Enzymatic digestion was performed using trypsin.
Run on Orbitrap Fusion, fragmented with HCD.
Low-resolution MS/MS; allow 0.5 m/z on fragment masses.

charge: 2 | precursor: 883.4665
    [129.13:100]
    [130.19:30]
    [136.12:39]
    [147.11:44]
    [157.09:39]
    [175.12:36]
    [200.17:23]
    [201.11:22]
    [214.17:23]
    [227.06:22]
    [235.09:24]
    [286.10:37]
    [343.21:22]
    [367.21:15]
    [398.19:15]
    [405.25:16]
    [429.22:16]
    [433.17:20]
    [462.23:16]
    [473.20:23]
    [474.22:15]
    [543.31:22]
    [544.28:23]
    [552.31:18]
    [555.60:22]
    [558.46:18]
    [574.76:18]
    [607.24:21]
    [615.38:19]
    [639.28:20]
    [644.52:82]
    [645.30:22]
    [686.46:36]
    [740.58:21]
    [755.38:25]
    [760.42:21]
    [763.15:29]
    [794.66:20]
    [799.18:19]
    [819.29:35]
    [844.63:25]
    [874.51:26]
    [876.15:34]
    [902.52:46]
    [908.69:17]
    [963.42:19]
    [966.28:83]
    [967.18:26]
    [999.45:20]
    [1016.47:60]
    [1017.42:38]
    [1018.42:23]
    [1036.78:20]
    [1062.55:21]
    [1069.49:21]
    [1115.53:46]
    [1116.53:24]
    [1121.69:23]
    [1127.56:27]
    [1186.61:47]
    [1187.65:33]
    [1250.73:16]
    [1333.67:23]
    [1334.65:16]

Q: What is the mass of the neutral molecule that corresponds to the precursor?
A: Using (m/z − 1.00728) × 2, the mass is 1764.918 Da.

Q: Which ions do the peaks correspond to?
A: 129.13 (a2) | 1016.47 (y9) | 1186.61 (y11) | 902.52 (y8) | 1115.53 (y10) | 147.11 (y1) | 157.09 (b2) | 1017.42 (y9 isotope) | 286.10 (b3) | 686.46 (y6) | 1187.65 (y11 isotope) | 874.51 (prec-H2O^2+) | 1116.53 (y10 isotope) | 1333.67 (y12) | 1062.55 (b10-H2O) | 433.17 (b4) | 615.38 (y5) | 558.46 (y10^2+) | 552.31 (a5) | 405.25 (a4) | 1334.65 (y12 isotope) | 398.19 (y3-H2O)

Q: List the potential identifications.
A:
* GVEFFAVNTDAQALRK, 99%

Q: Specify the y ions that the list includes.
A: y1, y5, y6, y8, y9, y10, y11 and y12.

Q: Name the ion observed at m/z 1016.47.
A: The peak at m/z 1016.47 is assigned to y9, which represents the last 9 residues (NTDAQALRK), charge 1+.

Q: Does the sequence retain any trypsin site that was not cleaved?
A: The enzyme failed to cut after R15, giving a count of 1.